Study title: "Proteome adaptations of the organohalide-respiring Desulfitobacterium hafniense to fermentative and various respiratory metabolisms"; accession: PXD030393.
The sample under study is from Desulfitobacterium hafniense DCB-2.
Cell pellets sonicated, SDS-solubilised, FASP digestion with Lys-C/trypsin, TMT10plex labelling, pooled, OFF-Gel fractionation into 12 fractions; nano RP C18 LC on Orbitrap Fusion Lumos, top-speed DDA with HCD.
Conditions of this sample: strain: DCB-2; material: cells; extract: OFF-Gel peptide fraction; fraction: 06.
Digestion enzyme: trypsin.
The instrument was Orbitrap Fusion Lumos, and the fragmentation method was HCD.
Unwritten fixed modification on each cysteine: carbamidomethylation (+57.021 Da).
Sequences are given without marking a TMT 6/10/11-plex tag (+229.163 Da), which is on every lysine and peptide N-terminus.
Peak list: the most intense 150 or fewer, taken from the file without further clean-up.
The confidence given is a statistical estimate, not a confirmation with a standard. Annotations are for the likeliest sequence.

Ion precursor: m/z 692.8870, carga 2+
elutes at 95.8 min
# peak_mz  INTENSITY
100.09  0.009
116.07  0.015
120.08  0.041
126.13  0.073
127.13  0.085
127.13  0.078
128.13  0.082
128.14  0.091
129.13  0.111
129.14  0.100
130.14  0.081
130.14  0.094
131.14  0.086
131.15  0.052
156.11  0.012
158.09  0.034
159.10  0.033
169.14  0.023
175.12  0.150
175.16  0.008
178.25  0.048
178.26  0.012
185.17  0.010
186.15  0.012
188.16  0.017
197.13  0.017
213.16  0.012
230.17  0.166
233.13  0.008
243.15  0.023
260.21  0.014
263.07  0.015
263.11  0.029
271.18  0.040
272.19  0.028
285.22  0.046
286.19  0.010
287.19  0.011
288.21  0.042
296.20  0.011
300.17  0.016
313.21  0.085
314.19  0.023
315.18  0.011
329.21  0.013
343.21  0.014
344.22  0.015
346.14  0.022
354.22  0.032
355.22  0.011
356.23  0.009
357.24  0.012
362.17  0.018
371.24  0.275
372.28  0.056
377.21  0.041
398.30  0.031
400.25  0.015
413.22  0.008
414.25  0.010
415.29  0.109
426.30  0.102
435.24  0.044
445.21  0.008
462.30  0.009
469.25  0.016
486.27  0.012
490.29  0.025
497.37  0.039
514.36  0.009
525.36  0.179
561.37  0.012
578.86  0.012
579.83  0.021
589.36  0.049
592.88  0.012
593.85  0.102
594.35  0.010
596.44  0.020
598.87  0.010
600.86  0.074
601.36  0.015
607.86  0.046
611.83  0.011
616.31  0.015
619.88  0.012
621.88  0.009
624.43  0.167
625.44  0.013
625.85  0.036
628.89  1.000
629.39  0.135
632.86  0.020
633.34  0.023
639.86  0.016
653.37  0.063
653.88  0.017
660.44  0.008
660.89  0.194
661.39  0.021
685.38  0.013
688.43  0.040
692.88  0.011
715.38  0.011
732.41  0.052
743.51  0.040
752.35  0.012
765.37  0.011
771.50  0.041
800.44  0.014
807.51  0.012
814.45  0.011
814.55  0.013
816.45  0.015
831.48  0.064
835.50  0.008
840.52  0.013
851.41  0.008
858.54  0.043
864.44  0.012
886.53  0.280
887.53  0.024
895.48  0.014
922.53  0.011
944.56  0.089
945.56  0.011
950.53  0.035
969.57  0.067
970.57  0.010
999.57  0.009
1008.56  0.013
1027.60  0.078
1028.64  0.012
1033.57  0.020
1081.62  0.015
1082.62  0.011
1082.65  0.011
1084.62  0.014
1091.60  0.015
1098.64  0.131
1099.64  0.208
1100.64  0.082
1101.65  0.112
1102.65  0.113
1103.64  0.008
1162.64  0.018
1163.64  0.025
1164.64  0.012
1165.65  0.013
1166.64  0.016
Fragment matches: 175.12 (y1 +R), 288.21 (y2 +I), 435.24 (y3 +M[Oxidation]), 895.48 (y7), 1008.56 (y8 +L), 377.21 (b1 +M[Oxidation]), 490.29 (b2 +L), 589.36 (b3 +V), 688.43 (b4 +V), 835.50 (b5 +F), 950.53 (b6 +D), 158.09 (y1-NH3), 271.18 (y2-NH3), 371.24 (y3-CH4SO), 486.27 (y4-CH4SO), 633.34 (y5-CH4SO), 732.41 (y6-CH4SO), 831.48 (y7-CH4SO), 944.56 (y8-CH4SO), 426.30 (b2-CH4SO), 525.36 (b3-CH4SO), 624.43 (b4-CH4SO), 771.50 (b5-CH4SO), 886.53 (b6-CH4SO), 1033.57 (b7-CH4SO), 462.30 (a2), 561.37 (a3), 660.44 (a4), 807.51 (a5), 922.53 (a6), 660.89 (parent-CH4SO++), 692.88 (parent++), 120.08 (immonium F), 230.17 (whole tag), 126.13 (tag reporter), 127.13 (tag reporter), 127.13 (tag reporter), 128.13 (tag reporter), 128.14 (tag reporter), 129.13 (tag reporter), 129.14 (tag reporter), 130.14 (tag reporter), 130.14 (tag reporter), 131.14 (tag reporter), 131.15 (tag reporter), 625.44 (b4-CH4SO isotope), 661.39 (parent-CH4SO++ isotope), 887.53 (b6-CH4SO isotope), 945.56 (y8-CH4SO isotope)
Candidate: M[Oxidation]LVVFDM[Oxidation]IR
Match confidence: fairly confident, 90%
Molecular formula: C59[13C]4H106N13[15N]O16S2 | Theoretical neutral mass: 1383.7457 Da | Matched intensity: 46% | Backbone bonds with an ion: 8 of 8 | Protein: Cysteine--tRNA ligase (cysS, B8G1U2) | Position in protein: 44-52 | Observed mass: 1383.759 Da